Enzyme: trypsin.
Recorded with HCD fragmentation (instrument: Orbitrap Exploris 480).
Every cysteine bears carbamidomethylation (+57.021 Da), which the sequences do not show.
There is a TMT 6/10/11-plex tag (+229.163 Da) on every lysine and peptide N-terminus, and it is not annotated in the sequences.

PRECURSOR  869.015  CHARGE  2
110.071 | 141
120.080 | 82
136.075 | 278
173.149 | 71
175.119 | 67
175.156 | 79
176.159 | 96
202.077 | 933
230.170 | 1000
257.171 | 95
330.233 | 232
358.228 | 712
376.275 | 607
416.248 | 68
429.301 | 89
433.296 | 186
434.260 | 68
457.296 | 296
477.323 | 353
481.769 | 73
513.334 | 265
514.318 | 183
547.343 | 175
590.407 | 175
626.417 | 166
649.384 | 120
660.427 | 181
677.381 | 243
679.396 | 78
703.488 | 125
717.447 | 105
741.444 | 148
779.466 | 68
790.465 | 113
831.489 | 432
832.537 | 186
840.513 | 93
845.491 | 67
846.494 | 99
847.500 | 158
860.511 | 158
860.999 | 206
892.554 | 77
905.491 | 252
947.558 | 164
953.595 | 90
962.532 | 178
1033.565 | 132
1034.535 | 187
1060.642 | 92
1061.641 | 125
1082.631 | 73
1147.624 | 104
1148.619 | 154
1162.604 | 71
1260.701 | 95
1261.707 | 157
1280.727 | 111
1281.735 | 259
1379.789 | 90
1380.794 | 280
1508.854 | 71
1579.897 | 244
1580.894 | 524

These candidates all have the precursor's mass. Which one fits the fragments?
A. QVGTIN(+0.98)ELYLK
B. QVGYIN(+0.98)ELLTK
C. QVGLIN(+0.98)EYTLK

QVGYIN(+0.98)ELLTK (B).

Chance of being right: 99%
Matched peaks: y1+ 376.275 | y2+ 477.323 | y3+ 590.407 | y4+ 703.488 | y5+ 832.537 | y6+ 947.558 | y7+ 1060.642 | y9+ 1280.727 | y10+ 1379.789 | b1+ 358.228 | b2+ 457.296 | b3+ 514.318 | b4+ 677.381 | b5+ 790.465 | b6+ 905.491 | b7+ 1034.535 | b8+ 1147.624 | b9+ 1260.701 | a1+ 330.233 | a2+ 429.301 | a4+ 649.384 | imm. Y 136.075 | intact tag 230.170